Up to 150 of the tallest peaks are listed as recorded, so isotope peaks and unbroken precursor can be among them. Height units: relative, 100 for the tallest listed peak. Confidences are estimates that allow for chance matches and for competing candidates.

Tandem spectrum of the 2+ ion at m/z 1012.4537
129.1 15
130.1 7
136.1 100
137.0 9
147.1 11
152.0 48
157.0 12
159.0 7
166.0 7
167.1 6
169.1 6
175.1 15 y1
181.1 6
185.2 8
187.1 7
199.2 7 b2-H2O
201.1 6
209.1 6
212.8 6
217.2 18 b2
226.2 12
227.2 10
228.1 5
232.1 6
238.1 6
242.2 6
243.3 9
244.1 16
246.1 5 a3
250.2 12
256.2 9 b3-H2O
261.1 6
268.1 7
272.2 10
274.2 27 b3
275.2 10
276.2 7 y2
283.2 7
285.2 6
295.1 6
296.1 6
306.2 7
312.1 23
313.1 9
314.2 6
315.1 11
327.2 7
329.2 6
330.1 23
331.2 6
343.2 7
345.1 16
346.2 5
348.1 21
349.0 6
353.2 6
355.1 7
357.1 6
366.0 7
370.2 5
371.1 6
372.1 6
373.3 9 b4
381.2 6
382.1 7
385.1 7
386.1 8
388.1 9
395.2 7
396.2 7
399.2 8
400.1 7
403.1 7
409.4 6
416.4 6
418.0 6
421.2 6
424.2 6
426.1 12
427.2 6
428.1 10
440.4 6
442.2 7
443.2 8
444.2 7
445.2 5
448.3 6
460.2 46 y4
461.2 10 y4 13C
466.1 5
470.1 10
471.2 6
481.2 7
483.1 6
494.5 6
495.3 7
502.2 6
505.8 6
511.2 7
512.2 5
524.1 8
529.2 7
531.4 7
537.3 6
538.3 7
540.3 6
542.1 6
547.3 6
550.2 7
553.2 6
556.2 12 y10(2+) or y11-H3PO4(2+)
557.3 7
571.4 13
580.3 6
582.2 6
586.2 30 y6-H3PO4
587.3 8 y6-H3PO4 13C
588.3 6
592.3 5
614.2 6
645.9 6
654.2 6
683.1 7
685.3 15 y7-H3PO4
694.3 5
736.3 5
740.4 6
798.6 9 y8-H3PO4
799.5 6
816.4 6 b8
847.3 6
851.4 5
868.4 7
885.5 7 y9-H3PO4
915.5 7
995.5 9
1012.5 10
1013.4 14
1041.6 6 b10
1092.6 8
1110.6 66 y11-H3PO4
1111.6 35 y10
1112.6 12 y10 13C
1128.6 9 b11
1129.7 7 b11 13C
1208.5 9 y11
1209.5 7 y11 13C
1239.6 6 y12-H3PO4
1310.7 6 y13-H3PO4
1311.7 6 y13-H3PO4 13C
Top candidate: SEGVQDAEPQSLVGS(+79.97)PSTR - probable; or SEGVQDAEPQSLVGSPS(+79.97)TR - outside chance
The doubt is over which residue is modified.
PTMs: phosphorylation on S15
Chemical formula: C79H131N24O36P
Calculated monoisotopic mass: 2022.8895 Da
Mass error: +1.6 ppm
Share of listed intensity explained: 28%
Cleavages seen: 10 of 18
Species: Mus musculus
Observed mass: 2022.893 Da
Residues the ladder does not order: S1-E2, Q5-E8, L12-S15, P16-S17

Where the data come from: The sample was sourced from Mus musculus. Spectrometer: Orbitrap Fusion Lumos. Fragment tolerance: 0.5 m/z.